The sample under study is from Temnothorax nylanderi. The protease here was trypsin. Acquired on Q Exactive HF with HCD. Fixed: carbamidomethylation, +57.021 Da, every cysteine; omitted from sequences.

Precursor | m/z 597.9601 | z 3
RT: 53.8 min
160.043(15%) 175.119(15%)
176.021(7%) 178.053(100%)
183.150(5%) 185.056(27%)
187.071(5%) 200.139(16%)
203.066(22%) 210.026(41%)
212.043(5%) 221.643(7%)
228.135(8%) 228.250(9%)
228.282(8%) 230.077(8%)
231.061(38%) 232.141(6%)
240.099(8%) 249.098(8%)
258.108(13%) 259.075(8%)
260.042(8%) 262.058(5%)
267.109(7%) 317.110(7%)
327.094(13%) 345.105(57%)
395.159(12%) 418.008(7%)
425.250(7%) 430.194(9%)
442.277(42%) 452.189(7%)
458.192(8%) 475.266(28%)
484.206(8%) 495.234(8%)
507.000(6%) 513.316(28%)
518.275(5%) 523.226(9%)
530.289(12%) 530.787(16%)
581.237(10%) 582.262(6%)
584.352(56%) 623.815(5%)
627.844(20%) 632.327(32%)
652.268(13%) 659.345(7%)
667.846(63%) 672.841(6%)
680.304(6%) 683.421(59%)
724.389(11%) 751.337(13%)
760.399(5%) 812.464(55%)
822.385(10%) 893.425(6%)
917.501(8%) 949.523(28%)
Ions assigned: 175.119 [y1], 187.071 [int(GE)], 200.139 [int(NL-CO)], 203.066 [a2], 221.643 [y4^2], 228.135 [int(NL)], 230.077 [int(DN)], 231.061 [b2], 232.141 [y2], 240.099 [int(EQ-H2O)], 249.098 [int(HE-H2O)], 258.108 [int(EQ)], 267.109 [int(HE)], 317.110 [a3], 327.094 [b3-H2O], 345.105 [b3], 425.250 [y4-NH3], 430.194 [a4], 442.277 [y4], 452.189 [int(GEQH)], 458.192 [b4], 475.266 [y9^2], 513.316 [y5], 530.289 [y10-H2O^2], 530.787 [y10-NH3^2], 584.352 [y6], 623.815 [y12-NH3^2], 632.327 [y12^2], 667.846 [y13^2], 683.421 [y7], 724.389 [y14^2], 812.464 [y8], 949.523 [y9]
Best hit: DDNLAGEQHEVAAPIGR 0.99
PTMs: none
Elemental formula: C74H118N24O28
Monoisotopic mass: 1790.8547 Da
Share of listed intensity explained: 64%
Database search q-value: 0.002
Protein: Transferrin-like domain-containing protein (DBV15_07939, A0A4S2KWE0)